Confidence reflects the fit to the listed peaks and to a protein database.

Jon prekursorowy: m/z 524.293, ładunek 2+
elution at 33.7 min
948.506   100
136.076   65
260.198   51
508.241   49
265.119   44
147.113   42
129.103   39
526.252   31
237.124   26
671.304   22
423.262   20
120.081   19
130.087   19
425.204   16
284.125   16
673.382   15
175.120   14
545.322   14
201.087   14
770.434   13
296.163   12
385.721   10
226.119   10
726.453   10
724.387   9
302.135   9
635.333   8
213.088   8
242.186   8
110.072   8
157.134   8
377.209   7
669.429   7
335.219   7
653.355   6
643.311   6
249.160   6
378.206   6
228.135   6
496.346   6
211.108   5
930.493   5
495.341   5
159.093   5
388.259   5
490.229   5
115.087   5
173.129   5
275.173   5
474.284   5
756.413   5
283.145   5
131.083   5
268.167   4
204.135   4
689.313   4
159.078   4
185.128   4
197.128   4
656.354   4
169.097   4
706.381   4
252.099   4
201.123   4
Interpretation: GTYGPAILAGK [99%]
Formula: C48H78N12O14 | Calculated mass: 1046.5760 Da | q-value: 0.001 | Observed mass: 1046.571 Da | Order not fixed by the main ion series: G1-T2, P5-I7
Assignments: 129.10 y1-H2O+; 130.09 y1-NH3+; 131.08 a2+; 136.08 imm(Y); 147.11 y1+; 159.08 b2+; 204.14 y2+; 275.17 y3+; 335.22 y7++; 388.26 y4+; 669.43 y7+; 726.45 y8+

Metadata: Proteins were cut into peptides with trypsin. Fragmented using HCD.